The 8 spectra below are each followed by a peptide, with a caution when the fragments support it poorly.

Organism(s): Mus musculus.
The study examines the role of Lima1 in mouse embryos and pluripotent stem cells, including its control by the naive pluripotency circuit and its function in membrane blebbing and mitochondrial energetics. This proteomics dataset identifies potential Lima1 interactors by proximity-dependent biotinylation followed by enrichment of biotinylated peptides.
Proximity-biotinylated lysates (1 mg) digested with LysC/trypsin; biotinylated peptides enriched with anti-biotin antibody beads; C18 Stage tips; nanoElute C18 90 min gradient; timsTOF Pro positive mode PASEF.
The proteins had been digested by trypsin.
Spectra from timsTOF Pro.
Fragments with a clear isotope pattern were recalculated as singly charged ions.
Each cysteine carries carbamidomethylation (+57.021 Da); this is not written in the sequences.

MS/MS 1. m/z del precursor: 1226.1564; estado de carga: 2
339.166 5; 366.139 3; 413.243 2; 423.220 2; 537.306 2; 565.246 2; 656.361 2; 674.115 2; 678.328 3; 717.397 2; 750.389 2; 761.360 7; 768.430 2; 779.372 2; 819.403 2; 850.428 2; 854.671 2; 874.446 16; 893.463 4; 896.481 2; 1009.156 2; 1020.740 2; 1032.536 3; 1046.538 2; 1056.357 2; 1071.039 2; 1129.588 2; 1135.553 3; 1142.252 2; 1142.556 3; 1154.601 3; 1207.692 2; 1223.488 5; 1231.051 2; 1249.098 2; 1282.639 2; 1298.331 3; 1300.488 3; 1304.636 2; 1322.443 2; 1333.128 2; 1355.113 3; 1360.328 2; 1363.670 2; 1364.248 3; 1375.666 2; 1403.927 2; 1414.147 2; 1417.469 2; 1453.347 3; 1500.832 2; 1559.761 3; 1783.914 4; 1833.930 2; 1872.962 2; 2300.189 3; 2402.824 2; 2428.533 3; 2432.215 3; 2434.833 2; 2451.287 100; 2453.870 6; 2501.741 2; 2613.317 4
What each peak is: 874.446 = b7-H2O+, 761.360 = b6-H2O+, 678.328 = b5+, 779.372 = b6+, 1046.538 = b9+, 565.246 = b4+
Leading candidate: YCLQLTIPGGTVLLQAANSYLR
Conf.: low, 60%
Not ruled out: nothing close
Neutral mass: 2450.298 Da

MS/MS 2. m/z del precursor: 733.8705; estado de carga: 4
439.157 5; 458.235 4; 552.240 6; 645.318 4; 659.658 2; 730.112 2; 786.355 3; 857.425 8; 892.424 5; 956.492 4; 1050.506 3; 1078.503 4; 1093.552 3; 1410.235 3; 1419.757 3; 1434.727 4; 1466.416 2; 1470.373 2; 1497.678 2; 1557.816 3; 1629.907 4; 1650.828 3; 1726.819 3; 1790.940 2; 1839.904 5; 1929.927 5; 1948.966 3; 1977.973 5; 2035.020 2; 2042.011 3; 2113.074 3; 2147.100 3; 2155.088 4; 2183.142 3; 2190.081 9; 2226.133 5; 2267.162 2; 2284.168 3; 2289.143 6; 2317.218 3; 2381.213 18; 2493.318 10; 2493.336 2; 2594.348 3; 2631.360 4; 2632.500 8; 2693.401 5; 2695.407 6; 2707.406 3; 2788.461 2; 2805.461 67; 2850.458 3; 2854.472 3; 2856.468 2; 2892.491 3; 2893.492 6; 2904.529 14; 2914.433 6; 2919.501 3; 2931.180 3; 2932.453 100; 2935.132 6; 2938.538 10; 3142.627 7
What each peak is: 2932.453 = prec+, 2381.213 = y20+, 2190.081 = b19+, 857.425 = y7+, 2289.143 = b20+, 552.240 = b5+, 439.157 = b4+, 1839.904 = b16+, 458.235 = y4+, 956.492 = y8+, 2631.360 = y22+, 786.355 = b7+, 2147.100 = y18+, 1093.552 = y9+, 1557.816 = y13+, 1726.819 = b15+, 2317.218 = y20-CH4SO+, 2284.168 = y19+, 659.658 = b17+++
Leading candidate: DGEHIPHLESM[+15.9949]LHTLIHVNVWGPER
Conf.: very high, 99%
Not ruled out: nothing close
Calculated mass: 2931.4450 Da
Neutral mass: 2931.453 Da
Order not shown by the fragments: D1-E3, L8-L12, H13-L15, G22-R25

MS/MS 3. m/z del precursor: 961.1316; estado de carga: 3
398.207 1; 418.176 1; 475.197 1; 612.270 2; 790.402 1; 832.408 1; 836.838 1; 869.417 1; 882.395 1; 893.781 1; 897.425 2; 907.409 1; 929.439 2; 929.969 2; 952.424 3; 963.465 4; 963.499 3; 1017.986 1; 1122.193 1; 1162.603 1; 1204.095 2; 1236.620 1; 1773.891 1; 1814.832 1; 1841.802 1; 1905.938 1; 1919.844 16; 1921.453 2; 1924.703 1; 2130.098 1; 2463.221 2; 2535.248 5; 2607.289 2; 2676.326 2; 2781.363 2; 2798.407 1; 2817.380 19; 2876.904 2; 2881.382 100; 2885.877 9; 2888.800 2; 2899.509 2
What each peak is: 2881.382 = prec+, 2535.248 = y22+, 1204.095 = y20++, 475.197 = b6+, 1773.891 = y15+, 2130.098 = y18+, 418.176 = b5+
Leading candidate: GM[+15.9949]AAAGNYAWVNRSSM[+15.9949]TFLTRQAFAK
Conf.: low, 60%
Not ruled out: nothing close
Neutral mass: 2880.373 Da

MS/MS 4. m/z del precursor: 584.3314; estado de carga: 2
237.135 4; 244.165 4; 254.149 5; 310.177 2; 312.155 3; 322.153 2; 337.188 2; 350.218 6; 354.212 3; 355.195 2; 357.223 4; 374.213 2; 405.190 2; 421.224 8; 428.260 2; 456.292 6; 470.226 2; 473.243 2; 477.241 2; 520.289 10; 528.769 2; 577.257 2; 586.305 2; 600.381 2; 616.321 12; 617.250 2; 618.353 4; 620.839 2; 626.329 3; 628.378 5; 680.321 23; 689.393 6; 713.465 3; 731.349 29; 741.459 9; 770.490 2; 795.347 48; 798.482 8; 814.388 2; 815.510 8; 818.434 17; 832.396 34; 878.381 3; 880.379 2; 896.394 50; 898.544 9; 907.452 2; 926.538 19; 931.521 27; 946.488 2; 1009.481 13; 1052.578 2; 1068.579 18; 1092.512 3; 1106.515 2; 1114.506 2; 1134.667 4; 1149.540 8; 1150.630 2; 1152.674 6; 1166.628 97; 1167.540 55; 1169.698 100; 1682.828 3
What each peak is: 931.521 = y9+, 1068.579 = y10+, 818.434 = y8+, 350.218 = b3+, 689.393 = y7+, 618.353 = y6+, 237.135 = b2+
Leading candidate: VHLEASATALR
Conf.: high, 90%
Not ruled out: nothing close
Calculated mass: 1166.6408 Da
Protein's organism: Mus musculus
Neutral mass: 1166.648 Da
Order not shown by the fragments: S6-R11

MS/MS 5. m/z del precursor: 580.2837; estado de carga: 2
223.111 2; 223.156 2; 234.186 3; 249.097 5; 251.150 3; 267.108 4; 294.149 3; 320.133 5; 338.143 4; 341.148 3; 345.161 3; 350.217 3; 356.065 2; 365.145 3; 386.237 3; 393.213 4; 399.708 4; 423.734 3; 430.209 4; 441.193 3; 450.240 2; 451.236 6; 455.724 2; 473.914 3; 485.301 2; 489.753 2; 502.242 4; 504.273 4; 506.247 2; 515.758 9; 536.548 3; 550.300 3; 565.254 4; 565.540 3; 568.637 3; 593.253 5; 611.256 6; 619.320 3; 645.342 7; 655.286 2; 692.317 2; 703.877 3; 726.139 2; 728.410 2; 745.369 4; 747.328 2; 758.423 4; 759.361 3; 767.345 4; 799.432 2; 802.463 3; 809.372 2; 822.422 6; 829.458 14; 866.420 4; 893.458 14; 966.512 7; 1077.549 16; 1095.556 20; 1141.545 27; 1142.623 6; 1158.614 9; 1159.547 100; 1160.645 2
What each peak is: 829.458 = y8-CH4SO+, 893.458 = y8+, 515.758 = y9++, 966.512 = y9-CH4SO+, 645.342 = y6-CH4SO+, 611.256 = b5+, 451.236 = b4+, 822.422 = y7+, 320.133 = b3-H2O+, 249.097 = b2-H2O+, 593.253 = b5-H2O+, 767.345 = b7+, 393.213 = y3+, 430.209 = LCVG internal, 267.108 = b2+, 338.143 = b3+, 758.423 = y7-CH4SO+, 866.420 = b8+, 386.237 = y4-CH4SO+, 345.161 = ALC internal, 294.149 = y2+, 450.240 = y4+, 692.317 = b6-H2O+
Leading candidate: EHALCVGVM[+15.9949]K
Conf.: very high, 99%
Not ruled out: nothing close
Calculated mass: 1158.5526 Da
Protein's organism: Mus musculus
Neutral mass: 1158.553 Da
Order not shown by the fragments: M9-K10

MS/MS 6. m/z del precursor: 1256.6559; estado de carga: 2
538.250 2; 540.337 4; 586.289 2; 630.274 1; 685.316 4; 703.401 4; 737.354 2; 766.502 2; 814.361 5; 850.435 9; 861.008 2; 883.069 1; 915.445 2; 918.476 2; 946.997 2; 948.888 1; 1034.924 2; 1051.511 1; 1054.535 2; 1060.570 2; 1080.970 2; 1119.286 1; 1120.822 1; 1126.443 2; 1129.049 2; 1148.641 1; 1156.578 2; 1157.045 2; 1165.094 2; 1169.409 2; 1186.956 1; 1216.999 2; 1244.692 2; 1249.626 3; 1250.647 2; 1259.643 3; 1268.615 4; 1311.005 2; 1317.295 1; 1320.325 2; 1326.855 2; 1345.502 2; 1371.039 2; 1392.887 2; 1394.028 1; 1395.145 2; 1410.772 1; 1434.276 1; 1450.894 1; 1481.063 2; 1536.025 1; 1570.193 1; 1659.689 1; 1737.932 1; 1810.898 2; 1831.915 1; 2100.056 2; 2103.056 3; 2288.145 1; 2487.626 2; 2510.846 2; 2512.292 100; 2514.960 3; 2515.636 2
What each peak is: 2512.292 = prec+, 850.435 = b7+, 814.361 = y6+, 703.401 = b6+, 1268.615 = y11+, 540.337 = b5+, 685.316 = y5+, 1060.570 = b9+, 538.250 = y4+, 1244.692 = b11+, 1051.511 = y18++
Leading candidate: LAIIEYM[+15.9949]PLLAGQLGVEFFDEK
Conf.: high, 90%
Not ruled out: nothing close
Calculated mass: 2511.2971 Da
Neutral mass: 2511.297 Da
Order not shown by the fragments: L1-I4, P8-L9, L10-A11, G12-V16, F19-K22

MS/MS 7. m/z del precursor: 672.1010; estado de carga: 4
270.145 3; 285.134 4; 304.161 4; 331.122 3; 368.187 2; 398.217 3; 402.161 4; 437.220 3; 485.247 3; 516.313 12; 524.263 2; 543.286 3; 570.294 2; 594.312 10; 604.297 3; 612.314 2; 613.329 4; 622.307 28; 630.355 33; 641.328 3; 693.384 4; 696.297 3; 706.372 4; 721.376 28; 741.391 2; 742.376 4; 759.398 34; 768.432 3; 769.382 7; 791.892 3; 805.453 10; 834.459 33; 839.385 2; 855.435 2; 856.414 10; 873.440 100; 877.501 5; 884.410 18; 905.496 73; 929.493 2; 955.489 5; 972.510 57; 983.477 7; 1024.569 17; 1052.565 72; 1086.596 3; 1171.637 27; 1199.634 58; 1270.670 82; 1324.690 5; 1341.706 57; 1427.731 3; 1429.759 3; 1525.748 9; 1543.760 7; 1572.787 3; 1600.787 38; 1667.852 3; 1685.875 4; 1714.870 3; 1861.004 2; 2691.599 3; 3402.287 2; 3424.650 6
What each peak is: 873.440 = y7+, 1270.670 = b11+, 905.496 = b8+, 1052.565 = b9+, 1199.634 = b10+, 1341.706 = b12+, 972.510 = y8+, 1600.787 = b15+, 759.398 = y6+, 630.355 = y5+, 834.459 = b7+, 721.376 = b6+, 622.307 = b5+, 1171.637 = a10+, 1024.569 = a9+, 516.313 = y4+, 856.414 = y7-NH3+, 594.312 = a5+, 1525.748 = b14-H2O+, 1543.760 = b14+, 877.501 = a8+, 955.489 = y8-NH3+, 613.329 = y5-NH3+, 693.384 = a6+, 304.161 = y2+, 742.376 = y6-NH3+, 285.134 = b2+, 604.297 = b5-H2O+, 398.217 = b3+, 331.122 = ASDG internal, 1572.787 = a15+, 485.247 = b4+, 791.892 = b15-H2O++, 437.220 = y7++, 855.435 = y7-H2O+, 741.391 = y6-H2O+
Leading candidate: HFISHVLAFFAASDGIVNENLVER
Conf.: very high, 99%
Not ruled out: nothing close
Calculated mass: 2684.3711 Da
Protein's organism: Mus musculus
Neutral mass: 2684.375 Da
Order not shown by the fragments: H1-F2, S13-D14, L21-V22, E23-R24

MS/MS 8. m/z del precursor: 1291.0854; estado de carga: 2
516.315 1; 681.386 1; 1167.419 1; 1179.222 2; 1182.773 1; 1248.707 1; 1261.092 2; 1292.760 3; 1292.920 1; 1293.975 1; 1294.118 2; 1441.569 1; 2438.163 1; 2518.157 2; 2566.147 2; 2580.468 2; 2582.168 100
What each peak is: nothing assigned
Leading candidate: M[+15.9949]CIQSKAMNEASHSHLGMMVFR
Conf.: very low, 20%
Not ruled out: MCIQSKAM[+15.9949]NEASHSHLGMMVFR (very low, 15%); MCIQSKAMNEASHSHLGM[+15.9949]MVFR (very low, 10%); MCIQSKAMNEASHSHLGMM[+15.9949]VFR (very low, 10%)
Too few site-determining ions to place the modification firmly.
Neutral mass: 2580.156 Da